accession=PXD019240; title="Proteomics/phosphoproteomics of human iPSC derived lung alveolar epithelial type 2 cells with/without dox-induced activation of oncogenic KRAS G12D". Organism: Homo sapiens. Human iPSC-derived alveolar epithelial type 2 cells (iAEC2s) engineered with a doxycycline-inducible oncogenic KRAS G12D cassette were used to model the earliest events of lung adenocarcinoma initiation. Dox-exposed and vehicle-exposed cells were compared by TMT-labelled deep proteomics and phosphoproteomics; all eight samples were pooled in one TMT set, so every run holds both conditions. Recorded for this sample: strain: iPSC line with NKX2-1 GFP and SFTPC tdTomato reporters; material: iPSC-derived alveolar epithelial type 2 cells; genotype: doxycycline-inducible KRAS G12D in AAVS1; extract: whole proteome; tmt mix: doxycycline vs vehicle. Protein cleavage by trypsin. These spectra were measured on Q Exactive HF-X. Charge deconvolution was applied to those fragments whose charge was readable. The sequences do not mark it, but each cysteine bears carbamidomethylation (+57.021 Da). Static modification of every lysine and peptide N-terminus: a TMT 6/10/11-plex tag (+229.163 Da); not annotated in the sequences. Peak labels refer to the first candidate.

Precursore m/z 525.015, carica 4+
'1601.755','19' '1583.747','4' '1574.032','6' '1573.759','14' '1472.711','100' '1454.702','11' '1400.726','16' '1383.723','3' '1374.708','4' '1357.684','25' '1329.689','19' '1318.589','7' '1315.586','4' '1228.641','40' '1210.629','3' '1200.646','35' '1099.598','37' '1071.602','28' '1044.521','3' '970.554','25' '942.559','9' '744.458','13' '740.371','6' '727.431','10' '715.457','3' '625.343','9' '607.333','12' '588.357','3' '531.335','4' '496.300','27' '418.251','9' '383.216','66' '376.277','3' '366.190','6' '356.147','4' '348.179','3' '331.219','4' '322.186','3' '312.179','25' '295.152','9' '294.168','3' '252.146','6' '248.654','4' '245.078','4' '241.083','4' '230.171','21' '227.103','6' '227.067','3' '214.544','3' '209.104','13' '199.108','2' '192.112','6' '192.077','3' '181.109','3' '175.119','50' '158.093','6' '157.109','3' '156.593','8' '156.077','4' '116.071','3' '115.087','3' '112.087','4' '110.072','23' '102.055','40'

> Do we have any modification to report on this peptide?
No modifications to list.

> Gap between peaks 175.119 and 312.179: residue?
Difference 137.060, in line with histidine (H) (residue mass 137.059).

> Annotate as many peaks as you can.
175.119 y1 +R | 312.179 y2 +H | 156.593 y2++ | 383.216 y3 +A | 192.112 y3++ | 496.300 y4 +L | 248.654 y4++ | 625.343 y5 +E | 740.371 y6 +D | 331.219 b1 +T | 418.251 b2 +S | 531.335 b3 +L | 588.357 b4 +G | 744.458 b5 +R | 970.554 b7 +PE | 1099.598 b8 +E | 1228.641 b9 +E | 1357.684 b10 +E | 1472.711 b11 +D | 1601.755 b12 +E | 157.109 y1-H2O | 158.093 y1-NH3 | 294.168 y2-H2O | 295.152 y2-NH3 | 366.190 y3-NH3 | 607.333 y5-H2O | 727.431 b5-NH3 | 1210.629 b9-H2O | 1454.702 b11-H2O | 1583.747 b12-H2O | 942.559 a7 | 1071.602 a8 | 1200.646 a9 | 1329.689 a10 | 1573.759 a12 | 181.109 internal-AH-CO | 199.108 internal-PE-CO | 209.104 internal-AH | 227.067 internal-ED-H2O | 227.103 internal-PE | 245.078 internal-ED | 322.186 internal-LAH | 356.147 internal-PEE | 102.055 immonium E | 110.072 immonium H | 112.087 immonium R-NH3 | 230.171 intact tag

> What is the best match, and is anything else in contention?
TSLGRPEEEEDELAHR
Certainty: very high